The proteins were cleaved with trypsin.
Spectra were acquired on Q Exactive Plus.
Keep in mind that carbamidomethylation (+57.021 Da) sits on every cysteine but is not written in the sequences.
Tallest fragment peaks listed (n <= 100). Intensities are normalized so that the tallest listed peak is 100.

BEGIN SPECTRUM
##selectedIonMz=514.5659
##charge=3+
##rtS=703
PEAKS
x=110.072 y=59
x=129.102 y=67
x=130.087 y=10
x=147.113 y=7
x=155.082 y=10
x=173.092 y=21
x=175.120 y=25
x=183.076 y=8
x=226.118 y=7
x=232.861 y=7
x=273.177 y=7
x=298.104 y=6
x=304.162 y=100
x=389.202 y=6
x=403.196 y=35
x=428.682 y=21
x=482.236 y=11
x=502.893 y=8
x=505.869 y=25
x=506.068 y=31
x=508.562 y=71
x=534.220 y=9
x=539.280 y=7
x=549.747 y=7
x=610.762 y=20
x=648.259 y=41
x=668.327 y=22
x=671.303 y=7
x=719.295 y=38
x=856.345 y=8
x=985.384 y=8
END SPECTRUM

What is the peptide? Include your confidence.
EADKLEHANDDER
Assignment confidence: 99%

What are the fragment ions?
110.072,imm. H
173.092,a2
175.120,y1
183.076,b2-H2O
298.104,b3-H2O
304.162,y2
403.196,b7-H2O++
428.682,y7++
508.562,parent-H2O+++
534.220,y4
539.280,b5-H2O
549.747,y9++
610.762,b11-H2O++
648.259,y5
668.327,b6-H2O
671.303,y11++
719.295,y6
856.345,y7
985.384,y8

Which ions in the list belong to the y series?
y1, y2, y4, y5, y6, y7, y8, y9 and y11.

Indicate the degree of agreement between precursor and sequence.
We calculate m/z 514.5657, so the error is +0.3 ppm.

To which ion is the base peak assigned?
m/z 304.162 is y2: the last 2 residues (ER), charge 1+.